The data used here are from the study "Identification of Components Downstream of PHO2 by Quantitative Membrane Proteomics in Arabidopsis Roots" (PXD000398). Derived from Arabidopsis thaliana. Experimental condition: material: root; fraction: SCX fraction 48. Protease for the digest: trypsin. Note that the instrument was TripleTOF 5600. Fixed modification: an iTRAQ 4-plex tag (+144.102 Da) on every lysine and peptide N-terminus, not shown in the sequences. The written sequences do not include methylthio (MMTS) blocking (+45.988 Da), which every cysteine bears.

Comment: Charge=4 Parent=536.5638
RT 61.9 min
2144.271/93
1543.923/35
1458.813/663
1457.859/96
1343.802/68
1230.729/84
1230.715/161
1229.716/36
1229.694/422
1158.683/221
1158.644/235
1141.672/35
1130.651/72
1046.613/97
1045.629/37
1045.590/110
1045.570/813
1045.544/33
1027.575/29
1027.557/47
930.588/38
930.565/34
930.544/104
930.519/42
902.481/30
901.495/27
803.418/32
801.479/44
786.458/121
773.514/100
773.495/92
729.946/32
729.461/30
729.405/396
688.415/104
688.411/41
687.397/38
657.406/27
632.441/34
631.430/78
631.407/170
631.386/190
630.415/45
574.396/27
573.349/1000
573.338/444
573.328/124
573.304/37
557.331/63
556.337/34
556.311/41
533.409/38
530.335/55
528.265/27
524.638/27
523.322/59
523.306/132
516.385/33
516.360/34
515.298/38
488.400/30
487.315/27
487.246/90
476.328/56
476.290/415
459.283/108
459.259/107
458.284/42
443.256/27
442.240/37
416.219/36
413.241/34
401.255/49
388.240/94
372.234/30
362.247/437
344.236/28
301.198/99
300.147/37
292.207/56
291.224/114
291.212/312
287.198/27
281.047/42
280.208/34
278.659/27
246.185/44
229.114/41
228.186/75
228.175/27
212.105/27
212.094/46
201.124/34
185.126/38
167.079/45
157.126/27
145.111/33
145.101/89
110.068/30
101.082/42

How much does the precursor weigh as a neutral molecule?
2142.226 Da = 4 × (m/z − 1.00728).

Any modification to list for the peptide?
No, nothing to report.

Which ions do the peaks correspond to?
291.212 [y1 +K], 362.247 [y2 +A], 476.290 [y3 +N], 573.349 [y4 +P], 631.407 [b3 +VKD], 688.415 [b4 +G], 401.255 [b5 2+ +L], 930.544 [b6 +E], 1045.570 [b7 +D], 1158.644 [b8 +L], 1229.694 [b9 +A], 729.405 [b11 2+ +LD], 458.284 [y3-H2O], 459.259 [y3-NH3], 556.311 [y4-NH3], 278.659 [y4-NH3 2+], 1027.557 [b7-H2O], 185.126 [internal LA]

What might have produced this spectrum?
VKDGLEDLALDIPNAK - 0.99

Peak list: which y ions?
y1, y2, y3 and y4.

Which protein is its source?
MA3 DOMAIN-CONTAINING TRANSLATION REGULATORY FACTOR 3 (MRF3, Q8W4Q4), residues 656 to 671 (other genes whose proteins hold it: 1).